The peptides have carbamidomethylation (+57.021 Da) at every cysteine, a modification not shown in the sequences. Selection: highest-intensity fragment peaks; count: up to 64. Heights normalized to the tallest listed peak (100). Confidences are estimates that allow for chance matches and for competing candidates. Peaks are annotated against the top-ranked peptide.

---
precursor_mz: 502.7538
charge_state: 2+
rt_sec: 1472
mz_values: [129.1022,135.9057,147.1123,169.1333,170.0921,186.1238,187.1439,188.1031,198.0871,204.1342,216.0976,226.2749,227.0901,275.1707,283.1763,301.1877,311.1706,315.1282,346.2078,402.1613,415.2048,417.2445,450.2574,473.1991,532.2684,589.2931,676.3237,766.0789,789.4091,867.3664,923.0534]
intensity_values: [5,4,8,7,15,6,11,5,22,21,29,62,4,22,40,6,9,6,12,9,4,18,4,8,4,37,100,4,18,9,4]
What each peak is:
| m/z | ion |
|---|---|
| 147.11 | y1 +K |
| 204.13 | y2 +G |
| 275.17 | y3 +A |
| 346.21 | y4 +A |
| 417.24 | y5 +A |
| 532.27 | y6 +D |
| 589.29 | y7 +G |
| 676.32 | y8 +S |
| 789.41 | y9 +L |
| 216.10 | b3 +GGT |
| 129.10 | y1-H2O |
| 186.12 | y2-H2O |
| 198.09 | b3-H2O |
| 311.17 | b4-H2O |
| 188.10 | a3 |
| 315.13 | internal-GDAA |
Matches:
1. GGTLSGDAAAGK (prob. 99%)
PTMs: none
Molecular formula: C40H69N13O17
Monoisotopic mass: 1003.4934 Da
Share of listed intensity explained: 63%
Bond coverage: 9 of 11
Order not fixed by the main ion series: G1-T3

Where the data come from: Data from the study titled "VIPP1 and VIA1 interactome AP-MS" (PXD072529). The study's record names Synechocystis sp. PCC 6803 and Chlamydomonas reinhardtii. The study identifies interaction partners of the chloroplast protein VIA1 and the thylakoid remodelling factor VIPP1, using FLAG and anti-VIPP1 co-immunoprecipitation with mass spectrometry in Chlamydomonas reinhardtii under standard and high light, in wild type and via1 backgrounds, with bead-only or untagged controls. A FLAG IP of a tagged VIA1 ortholog in Synechocystis sp. PCC 6803 tests conservation. Sample conditions: extract: co-immunoprecipitation eluate, in-gel trypsin digest. The proteins underwent trypsin digestion. For these spectra the fragmentation method was HCD.